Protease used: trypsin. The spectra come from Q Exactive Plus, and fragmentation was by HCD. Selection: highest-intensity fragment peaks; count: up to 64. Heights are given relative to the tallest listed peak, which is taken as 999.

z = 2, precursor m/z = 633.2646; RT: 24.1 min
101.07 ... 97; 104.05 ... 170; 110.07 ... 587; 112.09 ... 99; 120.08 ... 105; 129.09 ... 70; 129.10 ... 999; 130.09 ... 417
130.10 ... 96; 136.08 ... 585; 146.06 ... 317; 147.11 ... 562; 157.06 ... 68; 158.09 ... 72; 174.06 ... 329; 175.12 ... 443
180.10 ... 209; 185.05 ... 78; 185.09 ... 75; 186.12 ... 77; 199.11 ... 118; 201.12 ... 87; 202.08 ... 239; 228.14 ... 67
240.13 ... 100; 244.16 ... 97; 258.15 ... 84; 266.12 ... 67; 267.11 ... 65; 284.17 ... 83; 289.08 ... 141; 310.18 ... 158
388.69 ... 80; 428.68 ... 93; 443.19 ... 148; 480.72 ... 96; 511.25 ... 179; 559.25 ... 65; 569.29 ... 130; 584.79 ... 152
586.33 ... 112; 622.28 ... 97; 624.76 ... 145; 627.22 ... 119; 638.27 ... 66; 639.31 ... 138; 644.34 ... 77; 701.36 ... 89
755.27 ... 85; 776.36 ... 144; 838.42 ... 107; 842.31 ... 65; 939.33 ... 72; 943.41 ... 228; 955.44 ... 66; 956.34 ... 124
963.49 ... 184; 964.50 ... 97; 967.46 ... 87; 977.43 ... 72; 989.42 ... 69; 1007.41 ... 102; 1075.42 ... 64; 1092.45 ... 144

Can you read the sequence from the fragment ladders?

The precursor ion (m/z 633.2646, charge 2+) has a neutral mass of 1264.515 Da.

y series, read from the C-terminus, beginning at water plus a proton (19.018):
y1 147.11: +128.09 = K
y2 310.18: +163.07 = Y
y4 511.25: +201.07 = a gap (could be N + S, in either order)
y5 639.31: +128.06 = Q
y6 776.36: +137.05 = H
y8 977.43: +201.07 = a gap (could be N + S, in either order)
y9 1092.45: +115.02 = D
Last y -> MH+ (whole peptide): 173.07 = M with the terminal +42.01

Reading from the N-terminal end, the b series starts at a proton (1.007):
b1 174.06: +173.05 = M with the terminal +42.01
b2 289.08: +115.02 = D
b 627.22: +338.14 = a stretch that the mass alone does not identify
b 755.27: +128.05 = Q
b 842.31: +87.04 = S
b 956.34: +114.03 = N
Between the last b ion and the whole peptide (MH+ - H2O): 291.17 = a gap (could be K + Y, in either order)

Combined: (ac)-MD(201.07 Da)HQSNYK. These steps give only the mass of each gap.

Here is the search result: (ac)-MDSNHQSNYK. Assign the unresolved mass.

- SN: calculated 201.075, observed 201.07
Its calculated mass is 1264.514 Da, and the precursor gives 1264.515.

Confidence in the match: 99%
Assigned peaks: 147.11 y1; 310.18 y2; 511.25 y4; 639.31 y5; 776.36 y6; 388.69 y6²⁺; 977.43 y8; 1092.45 y9; 174.06 b1; 289.08 b2; 627.22 b5; 755.27 b6; 842.31 b7; 956.34 b8; 129.10 y1-H2O; 130.09 y1-NH3; 622.28 y5-NH3; 480.72 y8-NH3²⁺; 939.33 b8-NH3; 146.06 a1; 624.76 parent-NH3²⁺; 202.08 internal SN; 266.12 internal HQ; 101.07 Q immonium; 104.05 M immonium; 110.07 H immonium; 136.08 Y immonium